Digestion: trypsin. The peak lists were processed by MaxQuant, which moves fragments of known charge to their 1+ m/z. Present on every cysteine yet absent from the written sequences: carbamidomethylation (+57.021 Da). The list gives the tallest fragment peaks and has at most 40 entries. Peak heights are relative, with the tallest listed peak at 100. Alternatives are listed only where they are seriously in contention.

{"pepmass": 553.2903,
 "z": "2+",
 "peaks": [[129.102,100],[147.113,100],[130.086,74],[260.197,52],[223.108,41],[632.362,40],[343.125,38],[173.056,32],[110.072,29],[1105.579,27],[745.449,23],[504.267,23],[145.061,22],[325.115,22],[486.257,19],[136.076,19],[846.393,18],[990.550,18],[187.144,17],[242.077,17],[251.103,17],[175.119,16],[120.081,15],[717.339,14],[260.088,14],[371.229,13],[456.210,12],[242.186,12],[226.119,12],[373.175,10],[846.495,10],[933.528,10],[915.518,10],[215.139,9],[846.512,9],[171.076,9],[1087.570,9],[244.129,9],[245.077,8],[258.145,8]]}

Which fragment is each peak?
y1 = 147.113 | y2 = 260.197 | y4 = 504.267 | y5 = 632.362 | y6 = 745.449 | y7 = 846.495 | y8 = 933.528 | y9 = 990.550 | b2 = 173.056 | b3 = 260.088 | b7 = 717.339 | b8 = 846.393 | y1-H2O = 129.102 | y1-NH3 = 130.086 | y2-H2O = 242.186 | y3-H2O = 371.229 | y4-H2O = 486.257 | y8-H2O = 915.518 | b3-H2O = 242.077 | b4-H2O = 343.125 | b5-H2O = 456.210 | a2 = 145.061 | p = 1105.579 | int TI-CO = 187.144 | int TI = 215.139 | int KD = 244.129 | int DE = 245.077 | int KDE = 373.175

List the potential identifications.
DGSTIKDEIK, secure, 99%